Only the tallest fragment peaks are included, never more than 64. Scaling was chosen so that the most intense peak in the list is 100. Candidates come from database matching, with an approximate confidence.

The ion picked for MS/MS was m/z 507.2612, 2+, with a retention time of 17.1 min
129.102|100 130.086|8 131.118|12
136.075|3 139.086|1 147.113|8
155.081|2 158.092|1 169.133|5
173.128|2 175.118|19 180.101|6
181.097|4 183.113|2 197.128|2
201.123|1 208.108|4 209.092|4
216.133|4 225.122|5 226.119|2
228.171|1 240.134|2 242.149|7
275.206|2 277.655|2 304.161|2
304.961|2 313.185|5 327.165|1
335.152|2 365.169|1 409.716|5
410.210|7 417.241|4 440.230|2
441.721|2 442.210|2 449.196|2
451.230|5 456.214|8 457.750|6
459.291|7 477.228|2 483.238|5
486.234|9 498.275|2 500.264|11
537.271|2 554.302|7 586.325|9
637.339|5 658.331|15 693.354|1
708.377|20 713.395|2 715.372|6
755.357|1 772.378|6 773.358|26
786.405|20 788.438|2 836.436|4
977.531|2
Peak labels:
- 708.377: y6-CH4SO
- 175.118: y1
- 242.149: b2
- 554.302: y4
- 772.378: y6
- 313.185: b3
- 225.122: b2-NH3
- 637.339: y5-CH4SO
- 417.241: y3
- 836.436: y7-CH4SO
- 304.161: y2
- 277.655: y4(2+)
- 442.210: b4-H2O
- 537.271: y4-NH3
- 158.092: y1-NH3
Proposed peptide: LQAM[Oxidation]HLER (0.99)
Modifications: oxidation on M4
Calculated monoisotopic mass: 1012.5124 Da
Bond coverage: 6 of 7
Source protein: RNA cytosine C(5)-methyltransferase NSUN2 (Nsun2, Q1HFZ0)
Residues: 401-408
Species: Mus musculus

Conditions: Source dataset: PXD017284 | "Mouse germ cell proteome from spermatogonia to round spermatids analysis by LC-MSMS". Derived from Mus musculus. Sample details: material: male germ cells; fraction: fraction 2. Proteins were cut into peptides with trypsin. Spectra from Q Exactive HF, fragmentation method HCD.